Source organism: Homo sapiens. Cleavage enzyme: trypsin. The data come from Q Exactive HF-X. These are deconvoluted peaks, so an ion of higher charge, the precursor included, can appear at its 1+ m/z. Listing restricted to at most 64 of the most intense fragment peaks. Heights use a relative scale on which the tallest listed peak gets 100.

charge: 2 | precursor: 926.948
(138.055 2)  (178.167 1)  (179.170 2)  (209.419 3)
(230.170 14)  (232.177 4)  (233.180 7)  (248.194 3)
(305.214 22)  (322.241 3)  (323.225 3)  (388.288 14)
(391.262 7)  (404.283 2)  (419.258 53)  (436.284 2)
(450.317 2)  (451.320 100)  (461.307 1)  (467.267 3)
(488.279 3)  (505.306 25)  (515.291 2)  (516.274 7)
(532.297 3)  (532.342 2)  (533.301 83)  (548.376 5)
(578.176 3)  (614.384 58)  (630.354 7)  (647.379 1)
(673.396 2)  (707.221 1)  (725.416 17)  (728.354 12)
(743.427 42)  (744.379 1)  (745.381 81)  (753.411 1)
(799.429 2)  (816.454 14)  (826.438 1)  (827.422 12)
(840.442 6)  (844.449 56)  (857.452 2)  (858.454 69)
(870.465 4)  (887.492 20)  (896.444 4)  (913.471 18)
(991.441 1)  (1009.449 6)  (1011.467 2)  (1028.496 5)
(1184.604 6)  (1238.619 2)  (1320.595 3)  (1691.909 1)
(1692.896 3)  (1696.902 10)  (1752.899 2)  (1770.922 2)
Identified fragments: tag ion 305.214; a1 391.262; b1 419.258; y1 451.320; a2 505.306; b2-H2O 515.291; b2-NH3 516.274; b2 533.301; internal-PDVC[+47.9847]D 578.176; y2 614.384; b3 630.354; internal-PDVC[+47.9847]DE 707.221; y3-H2O 725.416; b4-NH3 728.354; y3 743.427; b4 745.381; a5 816.454; b5-H2O 826.438; b5-NH3 827.422; y4-H2O 840.442; b5 844.449; y4 858.454; y5-H2O 991.441; y5 1009.449; y8 1320.595
Proposed peptide: [+304.2071]-NNPDVC[+47.9847]DEYK[+304.2071]
Posterior probability: 90%
Molecular formula: C65[13C]14H123N15[15N]4O29S
Monoisotopic mass: 1851.8806 Da
Matched intensity: 80%
Bonds covered: 9 of 9
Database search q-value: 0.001
Protein match: Ankyrin repeat domain-containing protein 1 (ANKRD1, Q15327)
Organism: Homo sapiens
Measured neutral mass: 1851.881 Da
Stretches of unproven order: none